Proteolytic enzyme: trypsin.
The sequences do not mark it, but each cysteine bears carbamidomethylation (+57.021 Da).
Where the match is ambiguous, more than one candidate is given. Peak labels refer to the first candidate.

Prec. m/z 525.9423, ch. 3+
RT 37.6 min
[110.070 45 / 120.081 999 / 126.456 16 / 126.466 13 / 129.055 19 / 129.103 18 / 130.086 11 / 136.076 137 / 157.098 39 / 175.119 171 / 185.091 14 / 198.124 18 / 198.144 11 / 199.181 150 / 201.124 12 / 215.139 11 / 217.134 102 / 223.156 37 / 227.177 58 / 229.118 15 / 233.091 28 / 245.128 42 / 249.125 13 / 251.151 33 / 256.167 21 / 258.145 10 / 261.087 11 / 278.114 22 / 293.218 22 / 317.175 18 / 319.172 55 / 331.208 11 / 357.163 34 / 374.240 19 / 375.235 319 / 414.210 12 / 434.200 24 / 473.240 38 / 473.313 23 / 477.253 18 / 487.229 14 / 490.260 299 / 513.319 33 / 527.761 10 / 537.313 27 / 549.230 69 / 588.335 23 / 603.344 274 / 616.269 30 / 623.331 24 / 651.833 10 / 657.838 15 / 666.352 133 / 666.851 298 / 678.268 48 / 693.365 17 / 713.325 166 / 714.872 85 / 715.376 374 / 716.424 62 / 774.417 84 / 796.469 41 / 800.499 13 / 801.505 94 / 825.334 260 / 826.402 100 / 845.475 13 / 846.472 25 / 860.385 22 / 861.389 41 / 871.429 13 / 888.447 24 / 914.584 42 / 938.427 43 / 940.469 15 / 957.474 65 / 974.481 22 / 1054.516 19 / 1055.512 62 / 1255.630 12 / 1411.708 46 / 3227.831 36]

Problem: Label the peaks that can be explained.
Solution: y1+ +R at 175.119, y3+ +TV at 375.235, y4+ +D at 490.260, y5+ +I at 603.344, y6+ +I at 716.424, y7+ +E at 845.475, y11++ at 666.352, y12++ +P at 714.872, b2+ +FP at 245.128, b7+ at 860.385, b11++ at 651.833, y4-NH3+ at 473.240, y8-NH3+ at 957.474, y11-NH3++ at 657.838, y12-NH3+ at 1411.708, b6-H2O+ at 713.325, a2+ at 217.134, internal PS-CO at 157.098, internal PS at 185.091, internal II-CO at 199.181, internal TV at 201.124, internal II at 227.177, internal ID at 229.118, imm(F) at 120.081

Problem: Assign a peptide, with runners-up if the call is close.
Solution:
1) FPSNREEIIDTVR [99%]